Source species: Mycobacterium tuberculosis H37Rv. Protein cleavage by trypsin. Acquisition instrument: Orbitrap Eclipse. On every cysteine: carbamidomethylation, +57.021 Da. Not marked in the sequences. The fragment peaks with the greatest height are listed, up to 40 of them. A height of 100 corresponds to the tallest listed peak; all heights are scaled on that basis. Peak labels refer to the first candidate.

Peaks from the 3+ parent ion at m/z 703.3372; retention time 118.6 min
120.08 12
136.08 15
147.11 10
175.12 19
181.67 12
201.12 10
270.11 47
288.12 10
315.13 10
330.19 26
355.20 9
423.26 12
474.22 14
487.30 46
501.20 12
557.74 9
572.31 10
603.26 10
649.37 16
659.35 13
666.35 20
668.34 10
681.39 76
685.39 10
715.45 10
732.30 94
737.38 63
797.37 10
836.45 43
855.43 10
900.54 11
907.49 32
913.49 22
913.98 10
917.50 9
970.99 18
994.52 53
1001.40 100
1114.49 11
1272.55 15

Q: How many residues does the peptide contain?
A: 19 amino acid residues.

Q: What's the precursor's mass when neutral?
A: 2106.990 Da [(m/z − 1.00728) × 3].

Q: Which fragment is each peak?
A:
mz,ion
147.11,y1 +K
423.26,y3 +YL
666.35,y5 +QD
737.38,y6 +A
836.45,y7 +V
907.49,y8 +A
994.52,y9 +S
474.22,b4
603.26,b5 +E
732.30,b6 +E
1001.40,b9 +PGD
501.20,b9++
1114.49,b10 +L
557.74,b10++
1272.55,b12 +SA
201.12,internal-LS
270.11,internal-PGD
315.13,internal-AQD
136.08,Y immonium

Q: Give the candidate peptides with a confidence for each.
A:
- MRADEEPGDLSAVAQDYLK - confident, 99%